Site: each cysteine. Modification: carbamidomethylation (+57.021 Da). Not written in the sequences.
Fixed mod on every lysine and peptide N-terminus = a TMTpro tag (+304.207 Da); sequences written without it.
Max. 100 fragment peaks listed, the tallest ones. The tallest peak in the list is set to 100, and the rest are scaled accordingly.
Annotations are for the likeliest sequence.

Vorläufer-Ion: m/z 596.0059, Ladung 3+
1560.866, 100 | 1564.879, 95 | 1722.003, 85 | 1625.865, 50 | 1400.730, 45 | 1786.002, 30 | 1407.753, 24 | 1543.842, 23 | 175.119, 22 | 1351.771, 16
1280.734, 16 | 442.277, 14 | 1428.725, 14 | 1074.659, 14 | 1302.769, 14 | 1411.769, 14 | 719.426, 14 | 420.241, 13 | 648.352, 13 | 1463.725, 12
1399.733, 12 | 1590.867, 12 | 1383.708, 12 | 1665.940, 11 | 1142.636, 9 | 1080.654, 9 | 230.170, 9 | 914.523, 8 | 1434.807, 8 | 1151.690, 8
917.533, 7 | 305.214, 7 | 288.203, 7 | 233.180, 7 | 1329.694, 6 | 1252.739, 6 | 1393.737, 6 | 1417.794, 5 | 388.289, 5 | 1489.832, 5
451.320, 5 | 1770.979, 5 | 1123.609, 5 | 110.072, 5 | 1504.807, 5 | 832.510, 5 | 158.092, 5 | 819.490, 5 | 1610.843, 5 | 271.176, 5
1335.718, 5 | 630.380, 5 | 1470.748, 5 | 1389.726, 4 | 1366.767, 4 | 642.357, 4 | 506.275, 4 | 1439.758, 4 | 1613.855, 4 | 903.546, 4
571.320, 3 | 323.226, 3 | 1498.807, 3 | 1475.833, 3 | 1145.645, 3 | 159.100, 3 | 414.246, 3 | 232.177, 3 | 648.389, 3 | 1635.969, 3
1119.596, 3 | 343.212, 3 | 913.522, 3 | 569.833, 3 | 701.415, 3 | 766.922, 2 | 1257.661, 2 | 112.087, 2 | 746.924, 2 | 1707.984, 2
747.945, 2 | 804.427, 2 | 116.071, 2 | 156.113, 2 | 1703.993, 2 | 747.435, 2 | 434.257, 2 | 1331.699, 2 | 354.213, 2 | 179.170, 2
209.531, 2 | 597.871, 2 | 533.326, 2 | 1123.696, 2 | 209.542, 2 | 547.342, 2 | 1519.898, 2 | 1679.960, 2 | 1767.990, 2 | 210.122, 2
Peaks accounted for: 175.119 = y1 +R, 288.203 = y2 +I, 506.275 = y4 +AM[+15.9949], 569.833 = y7++ +KAE, 1366.767 = y9 +LD, 420.241 = b1 +D, 533.326 = b2 +L, 648.352 = b3 +D, 1080.654 = b4 +K, 1151.690 = b5 +A, 1280.734 = b6 +E, 1351.771 = b7 +A, 1498.807 = b8 +M[+15.9949], 158.092 = y1-NH3, 271.176 = y2-NH3, 442.277 = y4-CH4SO, 571.320 = y5-CH4SO, 642.357 = y6-CH4SO, 1074.659 = y7-CH4SO, 1302.769 = y9-CH4SO, 1434.807 = b8-CH4SO, 1123.696 = a5, 1252.739 = a6, 1786.002 = parent, 112.087 = imm(R-NH3), 305.214 = intact tag
Shortlist: {"DLDKAEAM[+15.9949]IR": "90%"}
Modified residues: oxidation on M8
Precursor error: +0.4 ppm
Bond coverage: 9 of 9
Source protein: Plectin isoform X1 (LOC103048428, A0A9F3QTW4)
Location: 444-453
Precursor neutral mass: 1784.996 Da

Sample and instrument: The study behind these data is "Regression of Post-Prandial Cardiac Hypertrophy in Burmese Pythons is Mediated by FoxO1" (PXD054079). The origin of the sample is Python bivittatus. Experimental condition: material: heart ventricle tissue; mixed: pooled feeding timepoints (TMT multiplex). The proteins had been digested by trypsin. Analysis was carried out on Q Exactive HF-X. Charge deconvolution was applied to those fragments whose charge was readable.